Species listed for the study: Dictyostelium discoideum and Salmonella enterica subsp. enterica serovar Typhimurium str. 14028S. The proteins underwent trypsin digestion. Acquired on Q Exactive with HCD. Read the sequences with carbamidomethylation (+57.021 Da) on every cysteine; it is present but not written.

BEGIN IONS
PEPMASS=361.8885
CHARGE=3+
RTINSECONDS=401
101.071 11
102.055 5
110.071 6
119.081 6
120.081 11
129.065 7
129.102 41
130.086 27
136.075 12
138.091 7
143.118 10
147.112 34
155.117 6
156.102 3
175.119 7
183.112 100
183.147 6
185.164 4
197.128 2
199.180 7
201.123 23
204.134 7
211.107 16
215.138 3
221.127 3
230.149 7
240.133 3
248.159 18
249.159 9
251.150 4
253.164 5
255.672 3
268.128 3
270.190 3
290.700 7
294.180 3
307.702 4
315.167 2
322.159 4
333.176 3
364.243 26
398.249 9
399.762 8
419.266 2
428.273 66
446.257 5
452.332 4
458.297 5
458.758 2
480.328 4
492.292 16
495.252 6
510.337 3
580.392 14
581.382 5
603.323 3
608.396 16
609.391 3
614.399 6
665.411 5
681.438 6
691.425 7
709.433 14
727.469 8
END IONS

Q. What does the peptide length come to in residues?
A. 10 residues in total.

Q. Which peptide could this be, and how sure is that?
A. EVGAIRPITK (0.99)

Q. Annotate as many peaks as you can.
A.
a1	102.055
y1-H2O	129.102
y1-NH3	130.086
y1	147.112
a2	201.123
b2-H2O	211.107
y2-H2O	230.149
y2	248.159
b3-H2O	268.128
y5(2+)	307.702
y6(2+)	364.243
int GAIR	398.249
y7(2+)	399.762
y8-H2O(2+)	419.266
y8(2+)	428.273
y4	458.297
int IRPI	480.328
y5	614.399